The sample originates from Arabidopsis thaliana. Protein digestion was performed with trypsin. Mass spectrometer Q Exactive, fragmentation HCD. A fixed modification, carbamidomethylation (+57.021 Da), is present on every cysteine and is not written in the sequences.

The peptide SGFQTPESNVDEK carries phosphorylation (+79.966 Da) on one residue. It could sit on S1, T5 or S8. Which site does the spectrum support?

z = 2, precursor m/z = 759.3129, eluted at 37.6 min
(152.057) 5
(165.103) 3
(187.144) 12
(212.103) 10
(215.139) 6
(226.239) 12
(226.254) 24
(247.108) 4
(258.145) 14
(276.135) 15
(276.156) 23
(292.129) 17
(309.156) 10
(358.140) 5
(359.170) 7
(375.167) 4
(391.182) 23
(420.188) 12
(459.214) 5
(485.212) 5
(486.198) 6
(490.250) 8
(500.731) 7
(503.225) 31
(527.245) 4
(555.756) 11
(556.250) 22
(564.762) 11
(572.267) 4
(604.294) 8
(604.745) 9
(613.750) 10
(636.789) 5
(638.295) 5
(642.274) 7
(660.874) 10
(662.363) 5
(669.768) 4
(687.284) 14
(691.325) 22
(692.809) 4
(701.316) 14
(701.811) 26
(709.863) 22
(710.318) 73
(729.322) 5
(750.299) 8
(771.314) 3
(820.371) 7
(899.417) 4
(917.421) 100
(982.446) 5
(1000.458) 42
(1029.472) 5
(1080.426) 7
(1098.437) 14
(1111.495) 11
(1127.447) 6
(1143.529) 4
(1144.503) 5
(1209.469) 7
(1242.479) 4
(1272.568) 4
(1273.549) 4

There is a fit between y6 at 691.325, y7 at 820.371 and y8 at 917.421 and T5, and none between y6 at 691.325, y7 at 820.371 and y8 at 917.421 and S8. Looking at b3 at 292.129, y11++ at 687.284 and y9 at 1098.437, the match is with T5, not with S1. Site: T5. Peptide: SGFQT[+79.9663]PESNVDEK.

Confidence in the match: near certain, 99%
Explained peaks:
mz,ion
276.156,y2
391.182,y3
490.250,y4
604.294,y5
691.325,y6
820.371,y7
917.421,y8
459.214,y8++
1098.437,y9
613.750,y10++
687.284,y11++
292.129,b3
420.188,b4
1127.447,b10
1242.479,b11
258.145,y2-H2O
899.417,y8-H2O
1000.458,y9-H3PO4
1080.426,y9-H2O
500.731,y9-H3PO4++
1209.469,y10-NH3
564.762,y10-H3PO4++
604.745,y10-H2O++
638.295,y11-H3PO4++
503.225,b5-H3PO4
729.322,b7-H3PO4
1029.472,b10-H3PO4
710.318,precursor-H3PO4++
276.135,FQ internal
527.245,PESNV internal
642.274,PESNVD internal